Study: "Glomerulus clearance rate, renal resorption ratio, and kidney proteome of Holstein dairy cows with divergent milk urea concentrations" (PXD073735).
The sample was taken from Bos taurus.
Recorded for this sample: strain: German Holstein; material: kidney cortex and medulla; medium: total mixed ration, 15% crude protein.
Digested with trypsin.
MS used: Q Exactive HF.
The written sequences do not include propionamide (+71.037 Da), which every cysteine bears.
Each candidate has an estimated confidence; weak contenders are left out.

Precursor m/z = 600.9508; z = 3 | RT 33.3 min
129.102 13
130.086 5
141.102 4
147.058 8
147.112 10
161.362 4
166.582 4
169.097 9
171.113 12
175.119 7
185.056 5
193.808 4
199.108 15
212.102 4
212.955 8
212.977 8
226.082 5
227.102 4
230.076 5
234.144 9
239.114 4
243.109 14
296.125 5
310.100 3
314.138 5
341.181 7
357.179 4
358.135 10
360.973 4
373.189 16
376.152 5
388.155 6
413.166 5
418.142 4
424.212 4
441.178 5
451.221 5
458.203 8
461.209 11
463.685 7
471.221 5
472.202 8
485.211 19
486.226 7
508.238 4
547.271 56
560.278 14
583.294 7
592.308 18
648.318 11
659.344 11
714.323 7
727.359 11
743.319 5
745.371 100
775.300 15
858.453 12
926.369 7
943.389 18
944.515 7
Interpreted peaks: 147.112 y1 +K, 234.144 y2 +S, 547.271 y5 +PSE, 648.318 y6 +T, 745.371 y7 +P, 373.189 y7^2, 858.453 y8 +L, 230.076 b2 +DN, 486.226 b4 +KQ, 775.300 b6 +DC, 388.155 b6^2, 943.389 b8 +PA, 472.202 b8^2, 129.102 y1-H2O, 130.086 y1-NH3, 727.359 y7-H2O, 926.369 b8-NH3, 463.685 b8-NH3^2, 141.102 int(PA-CO), 169.097 int(PA), 171.113 int(PT-CO), 199.108 int(PT)
Top hit: DNKQDCPALPTPSESK
Conf.: very strong, 99%
Modified residues: only the fixed ones
Formula: C74H121N21O29S
Mass error: -3.0 ppm
Explained intensity: 58%
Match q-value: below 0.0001
From protein: Solute carrier family 13 member 2 (SLC13A2, A0AAA9TIC9)
Protein positions: 192-207
Species: Bos taurus
Precursor neutral mass: 1799.831 Da
Probably mixed in: QEATLVVGGDGR/2 at m/z 601.31, with 175.119 y1, 461.209 y5, 560.278 y6, 659.344 y7, 944.515 y10